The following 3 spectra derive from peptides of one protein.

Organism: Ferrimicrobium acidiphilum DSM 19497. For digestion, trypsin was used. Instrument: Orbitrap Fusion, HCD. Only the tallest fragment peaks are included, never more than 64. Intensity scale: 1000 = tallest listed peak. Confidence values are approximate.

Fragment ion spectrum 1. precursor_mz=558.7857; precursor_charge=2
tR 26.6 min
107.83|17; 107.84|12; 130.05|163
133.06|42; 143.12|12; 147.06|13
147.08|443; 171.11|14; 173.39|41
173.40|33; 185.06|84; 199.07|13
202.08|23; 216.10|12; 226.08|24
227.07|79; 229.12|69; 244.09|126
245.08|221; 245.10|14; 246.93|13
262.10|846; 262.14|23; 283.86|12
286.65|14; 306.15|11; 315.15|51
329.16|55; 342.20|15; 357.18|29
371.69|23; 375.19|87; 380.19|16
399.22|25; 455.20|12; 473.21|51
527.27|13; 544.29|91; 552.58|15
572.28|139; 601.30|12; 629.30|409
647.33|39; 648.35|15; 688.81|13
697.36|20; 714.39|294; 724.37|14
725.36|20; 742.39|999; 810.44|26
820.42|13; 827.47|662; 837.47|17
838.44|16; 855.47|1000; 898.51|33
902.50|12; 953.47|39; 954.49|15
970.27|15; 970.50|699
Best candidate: RGDGSVGLIDQ
Reliability: near certain, 99%
Fragment annotation: {"855.47": "b9", "742.39": "b8", "262.10": "y2", "970.50": "b10", "827.47": "a9", "147.08": "y1", "629.30": "b7", "714.39": "a8", "245.08": "y2-NH3", "130.05": "y1-NH3", "572.28": "b6", "244.09": "y2-H2O", "544.29": "a6", "375.19": "y3", "229.12": "int. ID", "329.16": "b3", "315.15": "b7++", "473.21": "b5", "953.47": "b10-NH3", "357.18": "y3-H2O", "399.22": "int. GLID", "371.69": "b8++", "725.36": "b8-NH3", "838.44": "b9-NH3", "342.20": "int. LID", "171.11": "int. GL", "286.65": "b6++", "724.37": "b8-H2O", "143.12": "int. GL-CO", "455.20": "b5-H2O", "601.30": "a7", "306.15": "b7-H2O++"}

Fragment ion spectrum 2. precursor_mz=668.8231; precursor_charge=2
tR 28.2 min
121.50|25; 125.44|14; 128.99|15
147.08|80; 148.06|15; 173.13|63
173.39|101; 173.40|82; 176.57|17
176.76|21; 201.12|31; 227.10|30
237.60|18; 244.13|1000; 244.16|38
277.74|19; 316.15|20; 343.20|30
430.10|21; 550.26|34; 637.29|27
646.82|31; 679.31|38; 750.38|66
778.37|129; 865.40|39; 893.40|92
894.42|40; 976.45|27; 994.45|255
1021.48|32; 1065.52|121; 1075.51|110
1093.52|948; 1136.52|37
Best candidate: TVDPSHLDEVPQ
Reliability: near certain, 98%
Fragment annotation: {"244.13": "y2", "1093.52": "b10", "994.45": "b9", "1065.52": "a10", "1075.51": "b10-H2O", "147.08": "y1", "750.38": "b7", "173.13": "a2", "865.40": "b8", "679.31": "int. PSHLDE", "1136.52": "y10", "201.12": "b2", "227.10": "y2-NH3", "637.29": "b6", "316.15": "b3"}

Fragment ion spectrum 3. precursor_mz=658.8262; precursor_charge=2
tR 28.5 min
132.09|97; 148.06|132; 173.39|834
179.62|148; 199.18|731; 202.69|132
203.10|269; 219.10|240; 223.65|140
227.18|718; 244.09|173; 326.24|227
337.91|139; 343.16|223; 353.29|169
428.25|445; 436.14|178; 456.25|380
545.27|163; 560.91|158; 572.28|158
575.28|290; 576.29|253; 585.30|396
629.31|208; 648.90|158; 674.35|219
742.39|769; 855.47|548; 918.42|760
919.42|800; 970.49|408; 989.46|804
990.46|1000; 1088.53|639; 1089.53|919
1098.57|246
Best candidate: RGDGSVGLIDQAE
Reliability: near certain, 99%
Fragment annotation: {"742.39": "b8", "855.47": "b9", "970.49": "b10", "585.30": "b12++", "575.28": "y5", "576.29": "b12-H2O++", "1098.57": "b11", "219.10": "y2", "629.31": "b7", "572.28": "b6", "148.06": "y1"}

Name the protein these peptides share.
Ribosome hibernation promoting factor (hpf, A0A0D8FUW9).

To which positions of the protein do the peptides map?
TVDPSHLDEVPQ (110-121), RGDGSVGLIDQ (166-176), RGDGSVGLIDQAE (166-178).

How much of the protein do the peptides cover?
The covered part amounts to 25 of 183 residues (14%).